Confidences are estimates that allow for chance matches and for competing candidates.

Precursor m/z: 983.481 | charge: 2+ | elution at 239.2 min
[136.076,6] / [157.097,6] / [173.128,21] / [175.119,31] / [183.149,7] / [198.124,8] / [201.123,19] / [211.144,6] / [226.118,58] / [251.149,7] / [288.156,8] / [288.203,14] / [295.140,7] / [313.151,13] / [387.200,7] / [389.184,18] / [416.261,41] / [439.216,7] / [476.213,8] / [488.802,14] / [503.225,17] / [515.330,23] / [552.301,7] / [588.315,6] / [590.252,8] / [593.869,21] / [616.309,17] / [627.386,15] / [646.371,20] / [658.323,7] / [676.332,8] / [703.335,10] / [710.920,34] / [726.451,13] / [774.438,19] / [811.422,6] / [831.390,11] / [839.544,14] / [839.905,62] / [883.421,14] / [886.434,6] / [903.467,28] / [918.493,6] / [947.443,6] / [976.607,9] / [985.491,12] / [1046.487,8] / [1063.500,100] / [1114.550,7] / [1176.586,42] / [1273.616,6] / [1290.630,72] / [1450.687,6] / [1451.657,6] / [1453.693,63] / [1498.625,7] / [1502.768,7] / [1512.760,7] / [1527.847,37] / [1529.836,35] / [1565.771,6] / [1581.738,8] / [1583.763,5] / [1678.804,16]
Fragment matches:
- 175.119: y1 +R
- 288.203: y2 +I
- 416.261: y3 +Q
- 515.330: y4 +V
- 646.371: y5 +M
- 1176.586: y9
- 1290.630: y10 +N
- 1453.693: y11 +Y
- 1581.738: y12 +Q
- 1678.804: y13 +P
- 839.905: y13^2
- 883.421: y14^2 +S
- 201.123: b2 +SI
- 288.156: b3 +S
- 676.332: b6 +PQY
- 831.390: y13-17^2
- 658.323: b6-18
- 886.434: b8-17
- 173.128: a2
- 198.124: int PQ-28
- 226.118: int PQ
- 295.140: int SPQ-18
- 313.151: int SPQ
- 389.184: int PQY
- 476.213: int SPQY
- 503.225: int PQYN
- 616.309: int PQYNI
- 136.076: imm(Y)
Peptide candidates:
1. SISPQYNIC[Carbamidomethyl]EQMVQIR [99%]
From protein: Cytoplasmic FMR1-interacting protein 2 (CYFIP2, Q96F07)
Position in protein: 338-353
Species: Homo sapiens
Observed mass: 1964.947 Da
Order taken from the database: S1-I2, I8-Q11

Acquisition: The sample derives from Homo sapiens. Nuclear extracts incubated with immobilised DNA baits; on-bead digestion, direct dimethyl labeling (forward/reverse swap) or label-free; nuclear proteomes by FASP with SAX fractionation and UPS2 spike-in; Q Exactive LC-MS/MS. Experimental condition: material: peripheral blood mononuclear cell nuclear extract; treatment: none (nuclear proteome); extract: nuclear extract, FASP digest; method: label-free, SAX fractionation; fraction: SAX pH 11. Fragmentation method: HCD.